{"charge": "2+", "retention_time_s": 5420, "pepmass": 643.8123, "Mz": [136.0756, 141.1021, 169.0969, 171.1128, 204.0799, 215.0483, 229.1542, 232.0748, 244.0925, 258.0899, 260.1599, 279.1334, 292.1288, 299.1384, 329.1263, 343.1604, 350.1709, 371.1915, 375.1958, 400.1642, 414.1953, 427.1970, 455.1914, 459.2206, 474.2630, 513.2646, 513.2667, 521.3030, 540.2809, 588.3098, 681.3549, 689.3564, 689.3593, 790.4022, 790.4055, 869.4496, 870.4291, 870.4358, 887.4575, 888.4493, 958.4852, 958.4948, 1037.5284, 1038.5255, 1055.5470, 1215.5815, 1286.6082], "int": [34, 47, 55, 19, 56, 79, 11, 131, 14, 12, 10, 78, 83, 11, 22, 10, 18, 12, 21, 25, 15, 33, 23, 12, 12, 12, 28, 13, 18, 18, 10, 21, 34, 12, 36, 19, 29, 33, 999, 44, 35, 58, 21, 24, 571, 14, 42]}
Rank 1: AC(+57.02)PAPTTNVNNK
Match probability: 99%
PTMs: carbamidomethylation on C2 | Explained intensity: 78% | Bonds covered: 9 of 11 | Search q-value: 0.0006 | Precursor neutral mass: 1285.610 Da | Peptide ends: one end was not made by the enzyme | Order not fixed by the main ion series: N10-K12
Peak labels:
375.1958 → y3
474.2630 → y4
588.3098 → y5
689.3564 → y6
790.4055 → y7
887.4575 → y8
958.4948 → y9
1055.5470 → y10
1215.5815 → y11
232.0748 → b2
329.1263 → b3
400.1642 → b4
869.4496 → y8-H2O
870.4291 → y8-NH3
1037.5284 → y10-H2O
1038.5255 → y10-NH3
204.0799 → a2
1286.6082 → prec
141.1021 → internal-PA-CO
169.0969 → internal-PA
258.0899 → internal-C(+57.02)P
371.1915 → internal-APTT
414.1953 → internal-PTTN
513.2667 → internal-PTTNV

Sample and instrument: The analysed material came from Schaalia odontolytica. The digestion used trypsin. The instrument used was Orbitrap Fusion.